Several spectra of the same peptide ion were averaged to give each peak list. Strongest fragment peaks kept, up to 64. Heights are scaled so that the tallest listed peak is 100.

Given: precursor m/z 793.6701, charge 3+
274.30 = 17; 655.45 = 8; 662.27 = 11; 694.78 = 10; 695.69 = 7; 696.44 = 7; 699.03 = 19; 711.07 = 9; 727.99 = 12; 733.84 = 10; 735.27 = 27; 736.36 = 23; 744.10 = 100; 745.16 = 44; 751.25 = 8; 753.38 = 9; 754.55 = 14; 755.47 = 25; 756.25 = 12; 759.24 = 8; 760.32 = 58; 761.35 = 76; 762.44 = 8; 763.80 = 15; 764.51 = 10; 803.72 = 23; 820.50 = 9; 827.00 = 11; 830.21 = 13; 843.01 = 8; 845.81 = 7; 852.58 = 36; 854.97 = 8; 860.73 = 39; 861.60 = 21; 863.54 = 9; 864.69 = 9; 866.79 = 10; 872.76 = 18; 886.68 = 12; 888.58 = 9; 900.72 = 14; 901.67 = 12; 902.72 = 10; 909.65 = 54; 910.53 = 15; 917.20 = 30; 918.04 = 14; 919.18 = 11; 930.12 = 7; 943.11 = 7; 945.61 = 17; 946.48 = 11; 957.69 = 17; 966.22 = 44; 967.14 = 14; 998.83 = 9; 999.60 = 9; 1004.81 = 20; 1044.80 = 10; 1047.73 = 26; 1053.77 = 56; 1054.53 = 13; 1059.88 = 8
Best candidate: GDLYLNSQYS[+79.9663]DMEKHEDVR
Confidence: 0.95
Modifications: phosphorylation on S10
Labelled peaks:
274.30 = 17 y2; 655.45 = 8 y5; 662.27 = 11 ?; 694.78 = 10 ?; 695.69 = 7 ?; 696.44 = 7 ?; 699.03 = 19 ?; 711.07 = 9 ?; 727.99 = 12 ?; 733.84 = 10 ?; 735.27 = 27 ?; 736.36 = 23 ?; 744.10 = 100 ?; 745.16 = 44 ?; 751.25 = 8 ?; 753.38 = 9 ?; 754.55 = 14 ?; 755.47 = 25 ?; 756.25 = 12 ?; 759.24 = 8 ?; 760.32 = 58 ?; 761.35 = 76 precursor-H3PO4 3+; 762.44 = 8 ?; 763.80 = 15 ?; 764.51 = 10 ?; 803.72 = 23 ?; 820.50 = 9 ?; 827.00 = 11 ?; 830.21 = 13 ?; 843.01 = 8 ?; 845.81 = 7 ?; 852.58 = 36 y13 2+; 854.97 = 8 ?; 860.73 = 39 ?; 861.60 = 21 ?; 863.54 = 9 ?; 864.69 = 9 ?; 866.79 = 10 ?; 872.76 = 18 ?; 886.68 = 12 ?; 888.58 = 9 ?; 900.72 = 14 ?; 901.67 = 12 ?; 902.72 = 10 ?; 909.65 = 54 y14 2+; 910.53 = 15 ?; 917.20 = 30 y15-H3PO4 2+; 918.04 = 14 ?; 919.18 = 11 ?; 930.12 = 7 ?; 943.11 = 7 ?; 945.61 = 17 ?; 946.48 = 11 ?; 957.69 = 17 ?; 966.22 = 44 y15 2+; 967.14 = 14 ?; 998.83 = 9 ?; 999.60 = 9 ?; 1004.81 = 20 ?; 1044.80 = 10 ?; 1047.73 = 26 y16 2+; 1053.77 = 56 b17 2+ or b18-H3PO4 2+; 1054.53 = 13 ?; 1059.88 = 8 ?

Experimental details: Species: Plasmodium falciparum. Fragmentation: CID. Expect fragment mass errors of up to 0.5 m/z.